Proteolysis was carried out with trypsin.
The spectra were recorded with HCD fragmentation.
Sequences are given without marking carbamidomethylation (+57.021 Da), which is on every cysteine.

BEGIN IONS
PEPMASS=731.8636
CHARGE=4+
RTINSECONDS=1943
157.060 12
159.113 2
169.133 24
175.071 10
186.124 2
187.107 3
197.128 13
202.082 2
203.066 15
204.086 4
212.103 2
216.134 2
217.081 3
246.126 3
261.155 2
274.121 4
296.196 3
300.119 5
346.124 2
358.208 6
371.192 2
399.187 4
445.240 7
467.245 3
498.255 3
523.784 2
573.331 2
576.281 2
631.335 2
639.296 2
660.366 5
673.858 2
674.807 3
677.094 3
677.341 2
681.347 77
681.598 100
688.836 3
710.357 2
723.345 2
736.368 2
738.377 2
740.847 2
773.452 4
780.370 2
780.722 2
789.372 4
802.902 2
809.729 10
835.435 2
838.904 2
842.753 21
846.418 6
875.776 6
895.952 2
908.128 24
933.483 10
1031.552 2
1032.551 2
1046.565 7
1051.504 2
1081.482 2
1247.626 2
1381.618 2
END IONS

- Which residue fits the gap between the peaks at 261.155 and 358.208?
  Delta = 97.053; match: proline (P) (residue mass 97.053).

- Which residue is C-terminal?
  Lysine (K).

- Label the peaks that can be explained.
  y2 +NK	261.16
y3 +P	358.21
y4 +S	445.24
y5 +K	573.33
y6 +S	660.37
y7 +L	773.45
y8 +C	933.48
y8++	467.25
y9 +L	1046.57
y9++	523.78
y12++ +SNV	673.86
y13++ +E	738.38
y14++ +E	802.90
y15++ +S	846.42
y16++ +V	895.95
y20+++	780.72
y21+++ +S	809.73
y22+++ +V	842.75
y23+++ +V	875.78
y24+++ +P	908.13
y24++++	681.35
b2 +SD	203.07
b3 +P	300.12
b4 +V	399.19
b5 +V	498.26
a2	175.07
a4	371.19
internal PVV	296.20
internal SEE	346.12
y24++++ M+1	681.60

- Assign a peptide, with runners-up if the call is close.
  SDPVVSYRETVSEESNVLCLSKSPNK - 99%